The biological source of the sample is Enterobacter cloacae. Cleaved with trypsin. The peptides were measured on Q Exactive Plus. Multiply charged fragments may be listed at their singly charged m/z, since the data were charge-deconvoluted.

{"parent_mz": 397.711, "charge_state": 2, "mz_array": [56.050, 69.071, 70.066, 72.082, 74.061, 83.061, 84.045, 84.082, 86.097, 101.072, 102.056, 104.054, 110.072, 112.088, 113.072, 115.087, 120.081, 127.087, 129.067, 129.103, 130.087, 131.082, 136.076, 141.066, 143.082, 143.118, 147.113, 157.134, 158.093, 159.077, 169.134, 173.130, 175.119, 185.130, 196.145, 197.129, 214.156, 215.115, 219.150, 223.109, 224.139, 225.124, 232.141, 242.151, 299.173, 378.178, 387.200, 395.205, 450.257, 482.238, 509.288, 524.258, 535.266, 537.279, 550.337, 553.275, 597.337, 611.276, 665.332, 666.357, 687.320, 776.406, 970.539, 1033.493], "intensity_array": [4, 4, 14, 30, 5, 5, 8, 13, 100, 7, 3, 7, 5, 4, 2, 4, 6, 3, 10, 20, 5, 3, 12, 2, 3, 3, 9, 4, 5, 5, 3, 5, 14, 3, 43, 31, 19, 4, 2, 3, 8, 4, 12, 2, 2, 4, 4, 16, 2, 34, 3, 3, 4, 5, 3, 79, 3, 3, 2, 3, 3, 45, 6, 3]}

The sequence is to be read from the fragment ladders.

With a charge of 2+, the precursor at m/z 397.711 amounts to 793.407 Da as a neutral molecule.

y ions in order from the C-terminus, measured from water plus a proton (19.018):
y1 175.119: +156.101 = R
y2 232.141: +57.022 = G
y3 395.205: +163.064 = Y
y4 482.238: +87.033 = S
y5 553.275: +71.037 = A
y6 666.357: +113.082 = L/I
Delta (MH+ - last y): 128.06 = Q

Sequence matched: QIASYGR (theoretical mass 793.408 Da). These steps cannot tell L from I.

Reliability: high
Ion assignments:
175.119 y1
232.141 y2
395.205 y3
482.238 y4
553.275 y5
666.357 y6
242.151 b2
158.093 y1-17
215.115 y2-17
378.178 y3-17
535.266 y5-18
224.139 b2-18
225.124 b2-17
101.072 a1
214.156 a2
131.082 int AS-28
141.066 int AS-18
157.134 int IA-28
159.077 int AS
185.130 int IA
84.045 imm. Q-17
86.097 imm. L/I
112.088 imm. R-17
136.076 imm. Y